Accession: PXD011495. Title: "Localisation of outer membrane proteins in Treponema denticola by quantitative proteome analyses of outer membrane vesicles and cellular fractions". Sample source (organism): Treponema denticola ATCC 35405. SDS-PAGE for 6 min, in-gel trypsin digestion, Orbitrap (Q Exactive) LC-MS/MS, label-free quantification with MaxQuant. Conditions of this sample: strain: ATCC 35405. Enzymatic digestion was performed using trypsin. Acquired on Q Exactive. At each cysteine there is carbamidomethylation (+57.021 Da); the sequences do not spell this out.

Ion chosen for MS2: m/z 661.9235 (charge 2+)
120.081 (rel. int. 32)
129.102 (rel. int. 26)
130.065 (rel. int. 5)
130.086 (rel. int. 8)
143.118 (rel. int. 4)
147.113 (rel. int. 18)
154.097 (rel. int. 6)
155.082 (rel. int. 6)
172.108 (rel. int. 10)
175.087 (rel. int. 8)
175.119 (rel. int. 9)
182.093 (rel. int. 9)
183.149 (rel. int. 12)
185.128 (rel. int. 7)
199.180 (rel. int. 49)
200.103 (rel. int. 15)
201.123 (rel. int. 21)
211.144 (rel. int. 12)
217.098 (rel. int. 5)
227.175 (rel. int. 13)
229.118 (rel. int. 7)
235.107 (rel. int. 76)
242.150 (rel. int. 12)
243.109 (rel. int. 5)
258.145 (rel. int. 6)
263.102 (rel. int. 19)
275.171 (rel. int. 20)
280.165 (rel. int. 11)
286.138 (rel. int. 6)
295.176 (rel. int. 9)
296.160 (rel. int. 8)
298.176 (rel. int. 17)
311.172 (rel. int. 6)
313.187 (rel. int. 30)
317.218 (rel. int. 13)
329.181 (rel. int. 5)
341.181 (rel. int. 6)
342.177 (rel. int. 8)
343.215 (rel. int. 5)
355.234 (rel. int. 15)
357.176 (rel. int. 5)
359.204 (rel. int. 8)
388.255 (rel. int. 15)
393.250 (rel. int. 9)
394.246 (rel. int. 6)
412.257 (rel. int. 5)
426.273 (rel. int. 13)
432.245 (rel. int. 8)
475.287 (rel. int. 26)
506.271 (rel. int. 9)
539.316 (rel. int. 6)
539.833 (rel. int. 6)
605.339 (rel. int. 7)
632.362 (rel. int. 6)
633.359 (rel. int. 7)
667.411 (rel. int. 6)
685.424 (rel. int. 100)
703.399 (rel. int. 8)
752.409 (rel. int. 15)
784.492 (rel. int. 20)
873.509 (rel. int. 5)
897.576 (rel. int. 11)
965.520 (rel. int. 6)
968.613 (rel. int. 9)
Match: LIQALVPLSLGAK (0.99)
PTMs: none | Precursor error: -0.7 ppm | Matched intensity: 61% | Cleavages seen: 9 of 12 | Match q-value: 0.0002 | Neutral mass: 1321.832 Da | Residues whose order the peaks leave open: P7-L8, G11-A12
Marked peaks:
147.11: y(1)
275.17: y(3)
388.26: y(4)
475.29: y(5)
685.42: y(7)
343.22: y(7) 2+
784.49: y(8)
897.58: y(9)
968.61: y(10)
227.18: b(2)
355.23: b(3)
426.27: b(4)
129.10: y(1)-H2O
130.09: y(1)-NH3
201.12: y(2)-NH3
258.15: y(3)-NH3
667.41: y(7)-H2O
539.83: y(11)-H2O 2+
199.18: a(2)
172.11: internal QA-CO
183.15: internal PL-CO
185.13: internal AL
200.10: internal QA
211.14: internal PL
242.15: internal IQ
280.17: internal PLS-H2O
298.18: internal PLS
313.19: internal IQA
329.18: internal SLGA
412.26: internal QALV
539.32: internal PLSLGA